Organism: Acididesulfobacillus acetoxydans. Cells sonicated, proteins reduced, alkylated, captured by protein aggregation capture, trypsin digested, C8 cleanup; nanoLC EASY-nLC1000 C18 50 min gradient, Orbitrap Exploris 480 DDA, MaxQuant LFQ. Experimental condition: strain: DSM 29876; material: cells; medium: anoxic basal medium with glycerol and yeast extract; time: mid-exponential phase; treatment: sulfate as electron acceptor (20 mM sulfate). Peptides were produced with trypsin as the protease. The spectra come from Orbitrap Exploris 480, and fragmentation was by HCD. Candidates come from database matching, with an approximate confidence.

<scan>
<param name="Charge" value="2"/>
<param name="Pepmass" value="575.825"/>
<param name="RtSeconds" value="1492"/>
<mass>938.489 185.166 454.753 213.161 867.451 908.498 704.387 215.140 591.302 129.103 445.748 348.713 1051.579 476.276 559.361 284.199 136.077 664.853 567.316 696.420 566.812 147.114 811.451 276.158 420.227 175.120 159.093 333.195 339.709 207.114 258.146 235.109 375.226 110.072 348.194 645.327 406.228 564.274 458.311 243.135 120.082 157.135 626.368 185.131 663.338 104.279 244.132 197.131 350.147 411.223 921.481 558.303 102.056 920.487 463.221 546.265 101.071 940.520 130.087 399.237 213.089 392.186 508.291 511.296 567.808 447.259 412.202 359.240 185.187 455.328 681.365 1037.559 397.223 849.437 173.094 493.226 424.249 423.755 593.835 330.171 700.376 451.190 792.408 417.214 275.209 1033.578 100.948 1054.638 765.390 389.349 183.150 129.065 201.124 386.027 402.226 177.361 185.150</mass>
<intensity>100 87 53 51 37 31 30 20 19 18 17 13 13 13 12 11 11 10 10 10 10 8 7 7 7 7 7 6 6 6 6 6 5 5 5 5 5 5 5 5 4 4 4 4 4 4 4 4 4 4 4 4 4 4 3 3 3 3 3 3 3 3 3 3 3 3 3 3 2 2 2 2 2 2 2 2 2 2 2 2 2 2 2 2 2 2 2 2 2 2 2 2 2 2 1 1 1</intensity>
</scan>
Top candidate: VLAYLDTVEK
Conf.: near certain
Other contenders: -
PTMs: none
Bonds covered: 9 of 9
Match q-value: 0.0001
Source protein: MarR-type HTH domain (DEACI_0670, A0A8S0WW30)
Location: 14-23
Organism: Acididesulfobacillus acetoxydans
Neutral mass: 1149.635 Da
Residues the ladder does not order: none
Peak assignments:
938.49: y8
185.17: a2
213.16: b2
867.45: y7
704.39: y6
591.30: y5
129.10: y1-H2O
1051.58: y9
476.28: y4
284.20: b3
136.08: imm. Y
567.32: parent-NH3++
147.11: y1
276.16: y2
207.11: internal AY-CO
258.15: y2-H2O
235.11: internal AY
375.23: y3
348.19: internal LAY
157.14: internal LA-CO
185.13: internal LA
102.06: imm. E
463.22: internal AYLD
130.09: y1-NH3
392.19: internal YLD
447.26: b4
849.44: y7-H2O
201.12: internal TV